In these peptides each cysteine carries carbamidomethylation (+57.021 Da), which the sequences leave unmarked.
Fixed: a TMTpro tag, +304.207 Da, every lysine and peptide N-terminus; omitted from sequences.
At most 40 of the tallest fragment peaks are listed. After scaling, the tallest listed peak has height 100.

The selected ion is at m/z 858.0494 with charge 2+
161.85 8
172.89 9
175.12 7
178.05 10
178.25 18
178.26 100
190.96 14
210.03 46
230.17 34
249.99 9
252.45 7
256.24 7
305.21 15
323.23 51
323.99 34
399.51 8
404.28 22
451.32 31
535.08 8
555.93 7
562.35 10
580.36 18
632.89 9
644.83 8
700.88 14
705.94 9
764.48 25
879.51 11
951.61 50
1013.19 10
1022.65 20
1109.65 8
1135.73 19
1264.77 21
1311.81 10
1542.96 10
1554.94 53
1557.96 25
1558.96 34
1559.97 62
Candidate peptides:
  VKDALEK (prob. 99%)
Mods: only the fixed ones
Error: +1.9 ppm
Matched intensity: 30%
Bond coverage: 6 of 6
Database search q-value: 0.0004
Measured neutral mass: 1714.084 Da
Stretches of unproven order: none
Annotated peaks:
m/z 305.21: cleaved tag
m/z 404.28: b1
m/z 451.32: y1
m/z 562.35: y2-H2O
m/z 580.36: y2
m/z 632.89: b6++
m/z 764.48: y4
m/z 879.51: y5
m/z 951.61: b3
m/z 1022.65: b4
m/z 1135.73: b5
m/z 1264.77: b6
m/z 1311.81: y6

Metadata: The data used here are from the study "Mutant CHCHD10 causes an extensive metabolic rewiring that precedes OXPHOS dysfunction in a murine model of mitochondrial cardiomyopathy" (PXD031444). The specimen is from Mus musculus. Enzymatic digestion was performed using trypsin. MS2 spectra: HCD, acquired on Orbitrap Fusion Lumos.